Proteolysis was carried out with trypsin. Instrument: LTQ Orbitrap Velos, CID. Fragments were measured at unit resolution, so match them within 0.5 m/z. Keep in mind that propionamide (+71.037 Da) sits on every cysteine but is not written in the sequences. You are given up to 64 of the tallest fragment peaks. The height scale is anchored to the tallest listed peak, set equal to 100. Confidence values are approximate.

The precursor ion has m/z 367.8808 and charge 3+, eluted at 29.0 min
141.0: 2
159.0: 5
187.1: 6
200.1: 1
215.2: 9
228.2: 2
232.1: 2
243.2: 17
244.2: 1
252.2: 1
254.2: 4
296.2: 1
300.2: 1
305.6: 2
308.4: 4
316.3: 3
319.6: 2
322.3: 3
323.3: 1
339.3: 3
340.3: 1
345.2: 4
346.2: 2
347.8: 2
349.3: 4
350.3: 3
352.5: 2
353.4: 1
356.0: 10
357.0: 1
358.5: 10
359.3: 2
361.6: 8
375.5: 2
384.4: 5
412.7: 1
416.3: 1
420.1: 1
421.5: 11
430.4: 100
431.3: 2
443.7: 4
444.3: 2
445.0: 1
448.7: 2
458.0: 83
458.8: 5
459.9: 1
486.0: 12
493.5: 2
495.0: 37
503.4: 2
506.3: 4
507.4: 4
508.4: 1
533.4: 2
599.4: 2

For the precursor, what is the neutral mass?
Multiplying (m/z − 1.00728) by 3 gives a neutral mass of 1100.621 Da.

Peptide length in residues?
Number of residues: 10.

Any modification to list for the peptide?
None to report.

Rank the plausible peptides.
{"IEIDKSAIGR": "almost certain, 99%"}

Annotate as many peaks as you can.
| m/z | ion |
|---|---|
| 215.2 | a2 or y2-NH3 |
| 243.2 | b2 |
| 316.3 | y6 2+ |
| 345.2 | y3 |
| 356.0 | b3 |
| 357.0 | b3 isotope |
| 421.5 | y8-H2O 2+ |
| 430.4 | y8 2+ |
| 486.0 | y9-H2O 2+ |
| 495.0 | y9 2+ |
| 503.4 | y5 |

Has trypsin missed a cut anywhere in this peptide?
The enzyme failed to cut after K5, giving a count of 1.

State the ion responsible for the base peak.
Assignment for m/z 430.4: y8 2+, i.e. the last 8 residues (IDKSAIGR), charge 2+.

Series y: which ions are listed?
y3, y5, y6, y8 and y9.

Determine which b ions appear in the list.
b2 and b3.